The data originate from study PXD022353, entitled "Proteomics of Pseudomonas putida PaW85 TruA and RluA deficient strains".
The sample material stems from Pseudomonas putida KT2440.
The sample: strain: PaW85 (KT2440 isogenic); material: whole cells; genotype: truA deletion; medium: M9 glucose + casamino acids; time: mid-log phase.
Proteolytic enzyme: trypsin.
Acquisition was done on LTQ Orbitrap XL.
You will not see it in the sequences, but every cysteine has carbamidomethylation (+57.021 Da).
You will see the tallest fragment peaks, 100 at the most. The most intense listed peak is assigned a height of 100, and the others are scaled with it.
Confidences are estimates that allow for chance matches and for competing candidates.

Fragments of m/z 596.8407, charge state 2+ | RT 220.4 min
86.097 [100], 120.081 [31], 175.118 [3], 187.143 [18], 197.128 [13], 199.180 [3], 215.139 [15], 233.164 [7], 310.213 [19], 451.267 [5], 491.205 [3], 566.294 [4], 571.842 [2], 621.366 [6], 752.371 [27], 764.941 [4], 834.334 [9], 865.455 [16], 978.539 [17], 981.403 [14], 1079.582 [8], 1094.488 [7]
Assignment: ITLLWDYIR 99%
Modified residues: none
Calculated monoisotopic mass: 1191.6652 Da
Precursor mass error: +1.4 ppm
Intensity explained: 74%
Bonds covered: 7 of 8
Taxon: Pseudomonas putida
Precursor neutral mass: 1191.667 Da
Stretches of unproven order: Y7-I8
Fragment annotation: y1 at 175.118, y3 at 451.267, y4 at 566.294, y5 at 752.371, y6 at 865.455, y7 at 978.539, y8 at 1079.582, b2 at 215.139, b2-18 at 197.128, b3-18 at 310.213, a2 at 187.143, immonium L/I at 86.097